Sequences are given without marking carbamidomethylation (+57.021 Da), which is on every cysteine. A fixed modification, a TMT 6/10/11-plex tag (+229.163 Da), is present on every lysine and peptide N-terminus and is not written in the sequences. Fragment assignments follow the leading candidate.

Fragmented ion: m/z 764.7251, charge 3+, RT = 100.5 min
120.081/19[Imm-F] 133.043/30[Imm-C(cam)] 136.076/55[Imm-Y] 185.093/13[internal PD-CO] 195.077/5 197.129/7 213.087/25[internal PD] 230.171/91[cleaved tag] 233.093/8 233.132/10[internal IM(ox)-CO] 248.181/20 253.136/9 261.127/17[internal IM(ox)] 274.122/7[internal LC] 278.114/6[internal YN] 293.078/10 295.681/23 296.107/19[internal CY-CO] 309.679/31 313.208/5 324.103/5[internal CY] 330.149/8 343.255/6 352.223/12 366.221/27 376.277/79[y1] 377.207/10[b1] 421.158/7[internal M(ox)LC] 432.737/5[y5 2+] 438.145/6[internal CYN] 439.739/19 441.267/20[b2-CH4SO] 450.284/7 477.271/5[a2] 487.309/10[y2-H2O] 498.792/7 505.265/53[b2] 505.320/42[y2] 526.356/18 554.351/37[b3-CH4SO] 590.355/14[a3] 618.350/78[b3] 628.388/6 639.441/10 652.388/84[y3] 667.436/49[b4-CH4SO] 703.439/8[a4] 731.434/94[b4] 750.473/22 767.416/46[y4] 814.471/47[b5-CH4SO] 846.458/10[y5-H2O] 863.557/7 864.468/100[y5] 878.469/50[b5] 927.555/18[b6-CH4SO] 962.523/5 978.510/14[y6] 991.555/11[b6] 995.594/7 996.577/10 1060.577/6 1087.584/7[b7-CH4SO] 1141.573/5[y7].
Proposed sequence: M(ox)QLIM(ox)LCYNPDFEK
How sure: 0.99
Mods: oxidation on M1 and oxidation on M5 | Molecular formula: C96[13C]8H164N20[15N]2O29S3 | Monoisotopic mass: 2291.1406 Da | Share of listed intensity explained: 80% | Cleavages seen: 13 of 13 | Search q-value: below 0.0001 | From protein: Glutathione S-transferase Mu 1 (Gstm1, P10649) | Location: 109-122 | Residues the ladder does not order: none

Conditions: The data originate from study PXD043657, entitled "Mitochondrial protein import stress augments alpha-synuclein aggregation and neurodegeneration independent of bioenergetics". The sample is from Mus musculus. The sample: material: spinal cord, Triton X-100 insoluble fraction; extract: 0.5% Triton X-100 insoluble fraction. Protein digestion was performed with trypsin. For these measurements the instrument was Orbitrap Fusion Lumos.